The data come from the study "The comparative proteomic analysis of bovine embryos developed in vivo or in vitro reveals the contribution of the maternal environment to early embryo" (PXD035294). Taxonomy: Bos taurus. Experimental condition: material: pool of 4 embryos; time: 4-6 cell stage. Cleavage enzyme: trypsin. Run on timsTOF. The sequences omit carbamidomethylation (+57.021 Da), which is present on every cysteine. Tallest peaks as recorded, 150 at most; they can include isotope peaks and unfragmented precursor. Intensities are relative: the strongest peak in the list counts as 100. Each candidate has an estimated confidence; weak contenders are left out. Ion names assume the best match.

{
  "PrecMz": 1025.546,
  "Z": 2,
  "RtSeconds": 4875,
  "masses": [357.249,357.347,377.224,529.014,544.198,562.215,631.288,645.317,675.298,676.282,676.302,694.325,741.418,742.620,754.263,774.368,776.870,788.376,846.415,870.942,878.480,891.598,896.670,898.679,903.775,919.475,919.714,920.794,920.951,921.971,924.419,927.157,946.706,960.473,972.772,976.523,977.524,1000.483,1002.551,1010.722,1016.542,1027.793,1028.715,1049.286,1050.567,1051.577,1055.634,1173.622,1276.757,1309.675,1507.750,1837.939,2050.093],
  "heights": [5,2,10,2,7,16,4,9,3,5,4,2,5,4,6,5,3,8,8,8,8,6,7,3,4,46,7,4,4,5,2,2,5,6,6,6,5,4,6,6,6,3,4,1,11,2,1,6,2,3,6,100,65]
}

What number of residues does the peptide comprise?
It has 18 residues.

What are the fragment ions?
357.25 is y3 +PLK | 741.42 is y6 +PTW | 878.48 is y7 +H | 1050.57 is y9 +AT | 1276.76 is y11 +IL | 870.94 is y15++ | 1837.94 is y16 +P | 919.48 is y16++ | 645.32 is b6 | 774.37 is b7 +E | 1309.68 is b12 | 1507.75 is b14 +PT | 1016.54 is precursor-H2O++ | 2050.09 is precursor | 562.22 is internal PGDYE | 675.30 is internal PGDYEI | 1051.58 is y9 iso1

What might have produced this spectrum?
VLPGDYEILATHPTWPLK 99%

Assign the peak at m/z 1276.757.
m/z 1276.757, ion y11, the last 11 residues (ILATHPTWPLK), charge 1+.

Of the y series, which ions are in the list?
y3, y6, y7, y9, y11, y15 and y16.